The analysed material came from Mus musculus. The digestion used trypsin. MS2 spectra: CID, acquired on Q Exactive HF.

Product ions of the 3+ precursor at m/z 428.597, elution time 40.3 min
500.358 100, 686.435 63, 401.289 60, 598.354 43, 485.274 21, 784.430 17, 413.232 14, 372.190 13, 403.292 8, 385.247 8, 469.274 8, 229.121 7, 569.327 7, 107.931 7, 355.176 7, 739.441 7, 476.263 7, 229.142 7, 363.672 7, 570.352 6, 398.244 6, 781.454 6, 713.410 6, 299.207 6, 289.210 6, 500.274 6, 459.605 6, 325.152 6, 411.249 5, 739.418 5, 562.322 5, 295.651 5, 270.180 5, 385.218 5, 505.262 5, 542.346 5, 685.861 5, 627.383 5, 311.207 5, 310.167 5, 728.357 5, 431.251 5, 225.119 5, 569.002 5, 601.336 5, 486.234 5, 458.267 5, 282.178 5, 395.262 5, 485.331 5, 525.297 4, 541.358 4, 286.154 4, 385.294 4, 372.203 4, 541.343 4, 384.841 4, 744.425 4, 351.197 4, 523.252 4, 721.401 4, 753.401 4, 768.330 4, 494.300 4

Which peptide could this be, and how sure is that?
- GKLDALWVLLR | 98%

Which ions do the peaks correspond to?
m/z 401.289: y3
m/z 500.358: y4
m/z 686.435: y5
m/z 299.207: b3
m/z 485.274: b5
m/z 598.354: b6
m/z 784.430: b7
m/z 282.178: b3-NH3
m/z 286.154: internal-WV
m/z 486.234: internal-DALW